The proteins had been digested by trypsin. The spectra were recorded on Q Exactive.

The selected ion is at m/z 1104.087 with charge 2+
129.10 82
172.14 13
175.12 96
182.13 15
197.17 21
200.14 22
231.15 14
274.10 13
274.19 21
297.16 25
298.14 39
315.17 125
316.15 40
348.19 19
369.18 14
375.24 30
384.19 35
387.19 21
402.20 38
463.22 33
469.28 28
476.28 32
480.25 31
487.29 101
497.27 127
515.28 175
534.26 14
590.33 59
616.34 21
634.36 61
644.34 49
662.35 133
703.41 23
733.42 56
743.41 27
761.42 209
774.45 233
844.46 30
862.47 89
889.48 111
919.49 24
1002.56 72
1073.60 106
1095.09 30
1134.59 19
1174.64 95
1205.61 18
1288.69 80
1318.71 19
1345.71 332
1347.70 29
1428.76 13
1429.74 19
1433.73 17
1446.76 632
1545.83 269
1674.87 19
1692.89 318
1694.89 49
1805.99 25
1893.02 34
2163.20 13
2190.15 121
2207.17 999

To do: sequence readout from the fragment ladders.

The 2+ precursor ion, m/z 1104.087, has neutral mass 2206.159 Da.

From a start of water plus a proton (19.018), the y ions read from the C-terminal end:
y1 175.12: +156.10 = R
y2 274.19: +99.07 = V
y3 375.24: +101.05 = T
y4 476.28: +101.04 = T
y5 590.33: +114.05 = N
y6 703.41: +113.08 = L/I
y7 774.45: +71.04 = A
y8 889.48: +115.03 = D
y9 1002.56: +113.08 = L/I
y10 1073.60: +71.04 = A
y11 1174.64: +101.04 = T
y12 1288.69: +114.05 = N
y13 1345.71: +57.02 = G
y14 1446.76: +101.05 = T
y15 1545.83: +99.07 = V
y16 1692.89: +147.06 = F
y17 1805.99: +113.10 = L/I
y18 1893.02: +87.03 = S
Beyond the last y ion, up to the whole peptide (MH+): 314.15 = a mass that would fit Q + W

b ladder, starting at 1.007 for a proton, read from the N-terminus:
b2 200.14: +199.13 = a mass that would fit A + K
b3 315.17: +115.03 = D
b4 402.20: +87.03 = S
b5 515.28: +113.08 = L/I
b6 662.35: +147.07 = F
b7 761.42: +99.07 = V
b8 862.47: +101.05 = T
b9 919.49: +57.02 = G
b11 1134.59: +215.10 = a mass that would fit N + T, or Q + S
b12 1205.61: +71.02 = A
b13 1318.71: +113.10 = L/I
b14 1433.73: +115.02 = D

Together the steps give [199.13 Da]DSLFVTGNTALDALNTTVR, with each open stretch written as its mass. I and L are not distinguished.

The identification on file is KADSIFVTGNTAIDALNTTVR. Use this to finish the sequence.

- KA: calculated 199.132, observed 199.13
Calculated mass 2206.159 Da; observed 2206.159 Da.

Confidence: 0.99
Explained peaks: a2 = 172.14, y1 = 175.12, b2-H2O = 182.13, b2 = 200.14, int(ADS) = 274.10, y2 = 274.19, b3-H2O = 297.16, b3-NH3 = 298.14, b3 = 315.17, int(DSI) = 316.15, int(SIF) = 348.19, y3 = 375.24, b4-H2O = 384.19, int(ADSI) = 387.19, b4 = 402.20, int(DSIF) = 463.22, y4 = 476.28, a5 = 487.29, b5-H2O = 497.27, b5 = 515.28, y5 = 590.33, a6 = 634.36, b6-H2O = 644.34, b6 = 662.35, y6 = 703.41, a7 = 733.42, b7-H2O = 743.41, b7 = 761.42, y7 = 774.45, b8-H2O = 844.46, b8 = 862.47, y8 = 889.48, b9 = 919.49, y9 = 1002.56, y10 = 1073.60, precursor-H2O²⁺ = 1095.09, b11 = 1134.59, y11 = 1174.64, b12 = 1205.61, y12 = 1288.69, b13 = 1318.71, y13 = 1345.71, y14-H2O = 1428.76, y14-NH3 = 1429.74, b14 = 1433.73, y14 = 1446.76, y15 = 1545.83, y16-H2O = 1674.87, y16 = 1692.89, y17 = 1805.99, y18 = 1893.02, precursor = 2207.17